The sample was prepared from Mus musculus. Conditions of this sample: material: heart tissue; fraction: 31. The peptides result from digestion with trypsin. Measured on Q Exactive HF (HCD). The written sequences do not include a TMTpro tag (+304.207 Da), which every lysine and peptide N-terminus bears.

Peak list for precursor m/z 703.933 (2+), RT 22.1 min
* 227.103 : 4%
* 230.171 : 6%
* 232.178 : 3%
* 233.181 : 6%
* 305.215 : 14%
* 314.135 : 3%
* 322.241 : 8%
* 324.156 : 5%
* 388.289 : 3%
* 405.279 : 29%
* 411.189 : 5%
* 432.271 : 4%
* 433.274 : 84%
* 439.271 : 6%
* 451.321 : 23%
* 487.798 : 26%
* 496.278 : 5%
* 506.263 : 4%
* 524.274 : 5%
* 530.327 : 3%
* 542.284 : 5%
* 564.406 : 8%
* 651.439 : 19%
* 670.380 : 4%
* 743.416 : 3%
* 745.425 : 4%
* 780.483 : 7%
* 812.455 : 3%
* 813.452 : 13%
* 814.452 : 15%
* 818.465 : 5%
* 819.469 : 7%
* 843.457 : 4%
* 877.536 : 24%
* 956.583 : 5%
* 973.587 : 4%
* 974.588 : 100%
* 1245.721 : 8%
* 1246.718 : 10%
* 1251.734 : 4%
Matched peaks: y1 +K = 451.321, y2 +L = 564.406, y3 +S = 651.439, y4 +E = 780.483, y5 +P = 877.536, y5++ = 439.271, y6 +P = 974.588, y6++ = 487.798, b1 +Q = 433.274, b2 +P = 530.327, b5 +PES = 843.457, y6-H2O = 956.583, a1 = 405.279, int(PE) = 227.103, int(PES) = 314.135, int(PPE) = 324.156, int(PPES) = 411.189, int(PPESL) = 524.274, intact tag = 305.215
Best candidate: QPPESLK [99%]
PTMs: only the fixed ones
Elemental formula: C51[13C]14H109N11[15N]4O18
Calculated monoisotopic mass: 1405.8426 Da
Intensity explained: 75%
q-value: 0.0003
Residues whose order the peaks leave open: none